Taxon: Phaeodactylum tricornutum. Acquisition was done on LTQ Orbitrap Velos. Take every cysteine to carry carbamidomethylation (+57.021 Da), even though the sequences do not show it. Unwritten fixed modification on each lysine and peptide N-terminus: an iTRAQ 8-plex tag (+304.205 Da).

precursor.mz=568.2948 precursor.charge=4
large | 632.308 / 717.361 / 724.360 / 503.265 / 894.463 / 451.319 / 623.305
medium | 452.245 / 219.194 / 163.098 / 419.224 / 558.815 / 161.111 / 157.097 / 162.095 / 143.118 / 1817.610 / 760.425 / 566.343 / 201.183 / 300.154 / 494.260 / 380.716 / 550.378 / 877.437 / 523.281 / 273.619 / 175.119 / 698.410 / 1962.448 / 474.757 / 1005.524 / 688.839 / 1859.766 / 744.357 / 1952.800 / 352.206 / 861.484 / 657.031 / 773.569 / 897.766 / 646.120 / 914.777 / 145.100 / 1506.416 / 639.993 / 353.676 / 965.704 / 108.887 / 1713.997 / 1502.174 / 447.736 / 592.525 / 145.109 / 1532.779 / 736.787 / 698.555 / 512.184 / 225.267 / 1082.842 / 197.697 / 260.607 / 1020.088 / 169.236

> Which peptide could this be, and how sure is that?
M[Oxidation]ASNLGLEEGSTGHDK
Estimated probability: 99%

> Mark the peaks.
y1 +K 451.319
y2 +D 566.343
y3++ +H 352.206
y4 +G 760.425
y4++ 380.716
y5 +T 861.484
y6++ +S 474.757
y7 +G 1005.524
y7++ 503.265
y9++ +EE 632.308
y11++ +GL 717.361
b1 +M[Oxidation] 452.245
b2 +A 523.281
b4 +SN 724.360
b6 +LG 894.463
y7-H2O++ 494.260
y9-H2O++ 623.305
b6-NH3 877.437
int(GLE) 300.154

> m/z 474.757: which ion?
Assignment for m/z 474.757: y6++, i.e. the last 6 residues (STGHDK), charge 2+.

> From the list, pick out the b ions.
b1, b2, b4 and b6.